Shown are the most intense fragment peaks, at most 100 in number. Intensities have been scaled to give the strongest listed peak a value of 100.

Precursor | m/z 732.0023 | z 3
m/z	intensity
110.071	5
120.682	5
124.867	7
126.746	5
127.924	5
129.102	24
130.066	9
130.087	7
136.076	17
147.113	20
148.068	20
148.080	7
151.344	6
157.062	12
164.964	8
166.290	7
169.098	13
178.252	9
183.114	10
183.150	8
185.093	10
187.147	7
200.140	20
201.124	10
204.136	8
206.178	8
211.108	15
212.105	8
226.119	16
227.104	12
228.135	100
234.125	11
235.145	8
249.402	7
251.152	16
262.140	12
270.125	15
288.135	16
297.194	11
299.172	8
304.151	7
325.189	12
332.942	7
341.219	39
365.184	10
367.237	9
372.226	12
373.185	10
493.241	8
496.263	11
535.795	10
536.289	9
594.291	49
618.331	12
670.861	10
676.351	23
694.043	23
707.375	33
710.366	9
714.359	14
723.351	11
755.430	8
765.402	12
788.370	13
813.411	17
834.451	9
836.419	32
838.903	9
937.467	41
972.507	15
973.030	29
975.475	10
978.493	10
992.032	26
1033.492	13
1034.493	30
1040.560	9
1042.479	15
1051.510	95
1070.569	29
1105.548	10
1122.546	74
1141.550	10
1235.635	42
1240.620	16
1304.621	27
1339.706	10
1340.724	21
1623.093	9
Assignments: {"147.11": "y1", "676.35": "y5", "813.41": "y6", "1042.48": "y8", "1141.55": "y9", "1304.62": "y10", "788.37": "y13²⁺", "129.10": "y1-H2O", "130.09": "y1-NH3", "1240.62": "y10-CH4SO", "288.14": "a2", "110.07": "imm. H", "136.08": "imm. Y"}
Peptide call: EWTTTDGVYVNDHPM[+15.9949]WVK
Certainty: high, 90%
Modified residues: oxidation on M15
Chemical formula: C99H140N24O31S
Cleavages seen: 7 of 17
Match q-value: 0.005
Species: Caenorhabditis elegans

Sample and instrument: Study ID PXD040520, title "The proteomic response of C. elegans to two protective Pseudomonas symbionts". The specimen is from Caenorhabditis elegans. The study asks how two protective Pseudomonas isolates from the natural C. elegans microbiota change the host proteome. Wild-type worms were raised on peptone-free medium plates with lawns of P. lurida MYb11, P. fluorescens MYb115 or the control E. coli OP50, and were harvested as young adults, with four biological replicates per diet. Conditions of this sample: material: whole body; genotype: wild type; treatment: Escherichia coli OP50 (control); time: 12 h post L4 (young adult); medium: peptone-free medium plates. Proteins were digested with trypsin. Instrument: Orbitrap Fusion Lumos (fragmentation by HCD).